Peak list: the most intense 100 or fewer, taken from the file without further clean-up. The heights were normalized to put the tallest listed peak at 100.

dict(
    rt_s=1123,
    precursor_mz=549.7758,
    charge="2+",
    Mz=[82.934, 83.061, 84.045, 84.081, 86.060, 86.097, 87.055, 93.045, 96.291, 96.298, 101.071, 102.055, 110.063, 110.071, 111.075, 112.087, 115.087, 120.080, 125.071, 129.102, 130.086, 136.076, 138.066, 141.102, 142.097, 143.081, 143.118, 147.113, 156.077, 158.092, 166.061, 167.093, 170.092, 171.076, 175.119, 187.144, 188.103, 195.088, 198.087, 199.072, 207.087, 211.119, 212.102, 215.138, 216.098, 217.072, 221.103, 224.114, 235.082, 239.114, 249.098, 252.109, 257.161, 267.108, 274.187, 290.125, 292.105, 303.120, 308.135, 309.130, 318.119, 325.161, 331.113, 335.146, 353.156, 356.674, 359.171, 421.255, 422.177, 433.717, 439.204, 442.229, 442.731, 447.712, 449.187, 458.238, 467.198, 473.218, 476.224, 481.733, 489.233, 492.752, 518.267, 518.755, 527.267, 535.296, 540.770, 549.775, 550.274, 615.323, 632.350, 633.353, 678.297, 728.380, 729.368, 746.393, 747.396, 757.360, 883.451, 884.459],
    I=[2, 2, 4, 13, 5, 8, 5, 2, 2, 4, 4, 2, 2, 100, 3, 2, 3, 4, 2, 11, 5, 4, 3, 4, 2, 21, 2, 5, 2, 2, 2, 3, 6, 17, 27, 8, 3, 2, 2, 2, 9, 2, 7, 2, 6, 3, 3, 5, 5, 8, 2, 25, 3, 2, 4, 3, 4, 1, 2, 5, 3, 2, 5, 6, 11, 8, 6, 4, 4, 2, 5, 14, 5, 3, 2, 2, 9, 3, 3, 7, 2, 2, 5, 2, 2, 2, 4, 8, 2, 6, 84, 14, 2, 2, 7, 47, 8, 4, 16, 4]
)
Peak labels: {"87.055": "a1", "110.071": "H immonium", "111.075": "H immonium M+1", "112.087": "R-NH3 immonium", "120.080": "F immonium", "158.092": "y1-NH3", "175.119": "y1", "188.103": "a2", "198.087": "b2-H2O", "211.119": "TH-CO internal", "212.102": "NP internal", "216.098": "b2", "221.103": "TH-H2O internal", "224.114": "HN-CO internal", "239.114": "TH internal", "252.109": "HN internal", "257.161": "y2-NH3", "274.187": "y2", "325.161": "a3", "335.146": "b3-H2O", "353.156": "b3", "359.171": "PNF internal", "421.255": "y3", "433.717": "y7-NH3²⁺", "439.204": "a4", "442.229": "y7²⁺", "442.731": "y7²⁺ M+1", "449.187": "b4-H2O", "458.238": "PNFV internal", "467.198": "b4", "492.752": "y8²⁺", "518.267": "y4-NH3", "535.296": "y4", "540.770": "p-H2O²⁺", "549.775": "p²⁺", "550.274": "p²⁺ M+1", "615.323": "y5-NH3", "632.350": "y5", "633.353": "y5 M+1", "678.297": "b6", "729.368": "y6-NH3", "746.393": "y6", "747.396": "y6 M+1", "883.451": "y7", "884.459": "y7 M+1"}
Suggested sequence: [+57.0215]-GTHNPNFVR
Match confidence: 0.90
PTMs: carbamidomethylation on the N-terminus; Error: +0.4 ppm; Share of listed intensity explained: 67%; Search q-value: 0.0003; Protein's organism: Escherichia coli; Order not fixed by the main ion series: none

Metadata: The sample was taken from Escherichia coli. The digest was prepared with trypsin. Setup: Q Exactive, HCD.